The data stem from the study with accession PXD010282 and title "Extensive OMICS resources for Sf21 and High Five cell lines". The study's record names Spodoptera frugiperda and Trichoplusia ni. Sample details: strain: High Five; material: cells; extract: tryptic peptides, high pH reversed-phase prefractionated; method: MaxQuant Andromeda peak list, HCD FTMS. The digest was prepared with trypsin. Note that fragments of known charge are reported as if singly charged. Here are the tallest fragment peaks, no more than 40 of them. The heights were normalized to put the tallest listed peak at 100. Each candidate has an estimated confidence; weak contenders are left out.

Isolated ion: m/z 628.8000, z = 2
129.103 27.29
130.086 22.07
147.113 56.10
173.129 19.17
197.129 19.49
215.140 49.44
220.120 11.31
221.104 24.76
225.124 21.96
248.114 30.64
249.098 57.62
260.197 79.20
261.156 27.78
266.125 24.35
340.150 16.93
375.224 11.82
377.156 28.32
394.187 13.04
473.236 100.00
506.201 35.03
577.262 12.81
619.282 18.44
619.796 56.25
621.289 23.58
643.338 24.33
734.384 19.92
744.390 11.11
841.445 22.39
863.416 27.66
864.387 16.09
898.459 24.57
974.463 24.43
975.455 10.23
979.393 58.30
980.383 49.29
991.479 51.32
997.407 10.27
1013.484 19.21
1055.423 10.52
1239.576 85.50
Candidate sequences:
1. QHQELMDDIK	almost certain
Modifications: none; Formula: C52H85N15O19S; Calculated monoisotopic mass: 1255.5867 Da; Share of listed intensity explained: 56%; Bond coverage: 7 of 9; Precursor neutral mass: 1255.585 Da
Peak assignments: 129.103 (y1-H2O) | 130.086 (y1-NH3) | 147.113 (y1) | 248.114 (b2-H2O) | 249.098 (b2-NH3) | 260.197 (y2) | 266.125 (b2) | 375.224 (y3) | 377.156 (b3-NH3) | 394.187 (b3) | 506.201 (b4-NH3) | 619.282 (b5-NH3) | 619.796 (parent-H2O^2) | 621.289 (y5) | 734.384 (y6) | 863.416 (y7) | 979.393 (b8-H2O) | 980.383 (b8-NH3) | 991.479 (y8) | 997.407 (b8)